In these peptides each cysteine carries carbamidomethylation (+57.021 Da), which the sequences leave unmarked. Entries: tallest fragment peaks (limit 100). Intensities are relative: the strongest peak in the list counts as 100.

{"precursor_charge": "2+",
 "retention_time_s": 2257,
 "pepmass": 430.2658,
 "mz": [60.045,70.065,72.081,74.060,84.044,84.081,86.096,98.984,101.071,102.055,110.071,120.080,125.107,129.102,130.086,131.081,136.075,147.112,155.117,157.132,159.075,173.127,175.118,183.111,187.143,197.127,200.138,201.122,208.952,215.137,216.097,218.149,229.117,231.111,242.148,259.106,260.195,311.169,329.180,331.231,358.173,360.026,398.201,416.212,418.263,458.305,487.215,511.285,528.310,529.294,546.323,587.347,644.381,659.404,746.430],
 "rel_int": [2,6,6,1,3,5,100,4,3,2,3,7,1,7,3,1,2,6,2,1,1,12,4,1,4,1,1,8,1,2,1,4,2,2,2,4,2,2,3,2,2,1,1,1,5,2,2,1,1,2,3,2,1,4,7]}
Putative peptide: LSLQSLAK [99%]
Chemical formula: C38H70N10O12
Theoretical neutral mass: 858.5175 Da
Precursor error: -0.5 ppm
Explained intensity: 72%
Bond coverage: 7 of 7
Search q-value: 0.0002
Organism: Phaeodactylum tricornutum
Precursor neutral mass: 858.517 Da
Residues whose order the peaks leave open: none
Peak assignments: 147.112 y1, 218.149 y2, 331.231 y3, 418.263 y4, 546.323 y5, 659.404 y6, 746.430 y7, 201.122 b2, 529.294 b5, 129.102 y1-H2O, 130.086 y1-NH3, 200.138 y2-H2O, 528.310 y5-H2O, 183.111 b2-H2O, 511.285 b5-H2O, 173.127 a2, 216.097 QS internal, 242.148 LQ internal, 311.169 SLQ-H2O internal, 329.180 SLQ internal, 416.212 SLQS internal, 60.045 Imm-S, 84.044 Imm-Q-NH3, 84.081 Imm-K-NH3, 86.096 Imm-L/I, 101.071 Imm-Q

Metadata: Source organism: Phaeodactylum tricornutum. Sample conditions: material: cells. The peptides result from digestion with trypsin. The data come from Q Exactive Plus.